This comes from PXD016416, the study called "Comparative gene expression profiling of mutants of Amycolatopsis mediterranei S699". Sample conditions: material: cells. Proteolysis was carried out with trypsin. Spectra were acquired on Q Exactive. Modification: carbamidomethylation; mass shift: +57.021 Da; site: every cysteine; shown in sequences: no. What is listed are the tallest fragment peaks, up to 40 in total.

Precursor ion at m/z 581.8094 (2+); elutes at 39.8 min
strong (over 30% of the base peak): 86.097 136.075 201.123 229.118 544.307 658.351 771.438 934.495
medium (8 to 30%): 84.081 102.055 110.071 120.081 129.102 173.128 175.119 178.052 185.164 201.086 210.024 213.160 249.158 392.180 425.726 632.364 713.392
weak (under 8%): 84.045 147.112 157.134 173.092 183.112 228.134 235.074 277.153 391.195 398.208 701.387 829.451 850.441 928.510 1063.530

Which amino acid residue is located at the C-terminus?
K, that is, lysine.

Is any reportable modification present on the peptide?
No modification to report.

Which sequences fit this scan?
  VEYLNPGGSVK [near certain]

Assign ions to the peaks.
y6 (544.307), a2 (201.123), b2 (229.118), y9 (934.495), y7 (658.351), L/I immonium (86.097), Y immonium (136.075), y8 (771.438), y1-H2O (129.102), b3 (392.180), E immonium (102.055), int. YL-CO (249.158), K-NH3 immonium (84.081), y1 (147.112), int. YL (277.153), y10 (1063.530), int. LN (228.134), E-H2O immonium (84.045), int. YLN (391.195)